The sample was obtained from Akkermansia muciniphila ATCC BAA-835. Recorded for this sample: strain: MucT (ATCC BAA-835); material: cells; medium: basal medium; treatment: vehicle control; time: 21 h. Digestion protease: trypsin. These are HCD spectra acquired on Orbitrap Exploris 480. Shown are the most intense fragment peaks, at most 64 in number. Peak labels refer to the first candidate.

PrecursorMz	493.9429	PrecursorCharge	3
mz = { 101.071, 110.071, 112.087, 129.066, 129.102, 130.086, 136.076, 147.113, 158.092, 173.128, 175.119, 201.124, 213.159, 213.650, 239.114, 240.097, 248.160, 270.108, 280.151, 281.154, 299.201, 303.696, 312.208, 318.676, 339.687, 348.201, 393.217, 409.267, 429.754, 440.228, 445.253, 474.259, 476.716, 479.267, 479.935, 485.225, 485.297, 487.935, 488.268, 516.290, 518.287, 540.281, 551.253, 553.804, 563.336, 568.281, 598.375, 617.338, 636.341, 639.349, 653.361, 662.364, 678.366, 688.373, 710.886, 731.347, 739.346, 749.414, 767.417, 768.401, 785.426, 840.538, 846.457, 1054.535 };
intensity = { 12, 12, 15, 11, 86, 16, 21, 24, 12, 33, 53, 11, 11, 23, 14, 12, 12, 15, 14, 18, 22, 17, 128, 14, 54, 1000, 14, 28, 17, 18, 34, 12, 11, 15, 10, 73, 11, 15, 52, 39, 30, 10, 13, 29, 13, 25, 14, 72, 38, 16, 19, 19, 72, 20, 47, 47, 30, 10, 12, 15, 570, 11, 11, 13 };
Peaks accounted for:
101.07  immonium Q
112.09  immonium R-NH3
158.09  y1-NH3
175.12  y1
213.65  b3²⁺
270.11  internal PGD
339.69  b6-NH3²⁺
348.20  b6²⁺
393.22  y8²⁺
409.27  b3-NH3
445.25  y4
474.26  b9-NH3²⁺
487.94  precursor-H2O³⁺
488.27  precursor-NH3³⁺
516.29  y5
518.29  b10²⁺
540.28  internal PATAAQ
553.80  b11²⁺
563.34  b5-NH3
617.34  y6
653.36  b13²⁺
662.36  y13²⁺
678.37  b6-NH3
688.37  y7
767.42  y8-H2O
768.40  y8-NH3
785.43  y8
846.46  b8-NH3
1054.54  y11
Proposed peptide: RLRPGDPATAAQAR
Assignment confidence: 0.99
Not ruled out: nothing close
Modified residues: none
Molecular formula: C61H106N24O19
Calculated monoisotopic mass: 1478.8066 Da
Mass error: +0.2 ppm
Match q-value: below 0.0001
Protein match: DNA-directed RNA polymerase subunit beta (rpoB, B2UQY2)
Organism: Akkermansia muciniphila
Neutral mass: 1478.807 Da
Order taken from the database: L2-R3, P4-D6, Q12-A13